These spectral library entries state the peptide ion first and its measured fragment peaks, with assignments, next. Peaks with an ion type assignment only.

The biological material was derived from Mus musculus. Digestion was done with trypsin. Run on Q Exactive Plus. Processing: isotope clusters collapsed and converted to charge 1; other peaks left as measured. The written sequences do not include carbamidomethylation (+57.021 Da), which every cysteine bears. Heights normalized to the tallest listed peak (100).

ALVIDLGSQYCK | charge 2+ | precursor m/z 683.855
101.071 ... 6 <immonium Q>
129.102 ... 6 <y1-H2O>
130.086 ... 5 <y1-NH3>
136.076 ... 10 <immonium Y>
147.113 ... 8 <y1>
157.133 ... 40 <a2>
167.119 ... 3 <b2-H2O>
185.129 ... 100 <b2>
185.164 ... 12 <LV-CO internal>
201.123 ... 4 <ID-CO internal>
213.160 ... 9 <LV internal>
216.098 ... 4 <SQ internal>
229.118 ... 5 <ID internal>
284.197 ... 23 <b3>
289.133 ... 4 <y2-H2O>
307.143 ... 13 <y2>
324.101 ... 3 <YC internal>
328.186 ... 7 <VID internal>
470.208 ... 15 <y3>
742.319 ... 18 <y6>
855.402 ... 12 <y7>
970.426 ... 29 <y8>
1083.514 ... 19 <y9>
Probability: 0.99

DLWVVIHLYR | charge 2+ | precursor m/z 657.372
110.072 ... 9 <immonium H>
159.092 ... 100 <immonium W>
175.119 ... 10 <y1>
201.123 ... 23 <a2>
223.156 ... 2 <IH-CO internal>
229.119 ... 9 <b2>
251.150 ... 8 <IH internal>
258.161 ... 11 <WV-CO internal>
286.156 ... 10 <WV internal>
338.181 ... 5 <y2>
350.219 ... 5 <VIH internal>
351.208 ... 3 <y5++>
364.233 ... 4 <IHL internal>
385.226 ... 3 <WVV internal>
415.198 ... 16 <b3>
450.277 ... 3 <y7++>
451.265 ... 5 <y3>
514.265 ... 7 <b4>
534.802 ... 5 <y8-NH3++>
543.318 ... 2 <y8++>
571.294 ... 3 <y4-NH3>
588.323 ... 19 <y4>
613.335 ... 3 <b5>
701.409 ... 27 <y5>
783.445 ... 2 <y6-NH3>
800.477 ... 48 <y6>
882.512 ... 2 <y7-NH3>
899.545 ... 36 <y7>
1068.602 ... 2 <y8-NH3>
1085.618 ... 10 <y8>
Probability: 0.99